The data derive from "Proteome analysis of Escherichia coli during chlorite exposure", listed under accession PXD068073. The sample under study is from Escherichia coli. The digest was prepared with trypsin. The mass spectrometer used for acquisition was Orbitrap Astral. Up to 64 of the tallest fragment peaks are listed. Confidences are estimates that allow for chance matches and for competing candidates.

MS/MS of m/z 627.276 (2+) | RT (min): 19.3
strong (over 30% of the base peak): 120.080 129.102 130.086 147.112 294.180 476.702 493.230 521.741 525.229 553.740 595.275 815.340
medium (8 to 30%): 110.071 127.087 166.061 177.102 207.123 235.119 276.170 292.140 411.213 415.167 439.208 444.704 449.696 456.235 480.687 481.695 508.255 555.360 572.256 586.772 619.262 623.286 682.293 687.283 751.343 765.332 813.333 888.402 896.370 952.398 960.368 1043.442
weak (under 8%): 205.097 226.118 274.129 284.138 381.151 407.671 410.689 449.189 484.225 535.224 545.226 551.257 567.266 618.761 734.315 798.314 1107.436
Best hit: FGPHQDMM[+15.9949]FK 80% or FGPHQDM[+15.9949]MFK 15%
Protein match: Periplasmic chaperone Spy (spy, Q8XDZ4)
Explained peaks (best match): immonium H = 110.071, immonium F = 120.080, y1-H2O = 129.102, y1-NH3 = 130.086, y1 = 147.112, a2 = 177.102, b2 = 205.097, int(PH-CO) = 207.123, int(PH) = 235.119, y2-H2O = 276.170, b5++ = 284.138, int(GPH) = 292.140, y2 = 294.180, int(HQD) = 381.151, a4 = 411.213, b4 = 439.208, y7-CH4SO++ = 444.704, y7++ = 476.702, b8++ = 480.687, y8-CH4SO++ = 493.230, y4-CH4SO = 508.255, y9-CH4SO++ = 521.741, y8++ = 525.229, y9++ = 553.740, b5 = 567.266, y4 = 572.256, precursor-CH4SO++ = 595.275, precursor-NH3++ = 618.761, precursor-NH3++ isotope = 619.262, y5-CH4SO = 623.286, b6 = 682.293, y5 = 687.283, y6-CH4SO = 751.343, y6-NH3 = 798.314, b7 = 813.333, y6 = 815.340, y7-CH4SO = 888.402, b8-CH4SO = 896.370, y7 = 952.398, b8 = 960.368, b9-CH4SO = 1043.442, b9 = 1107.436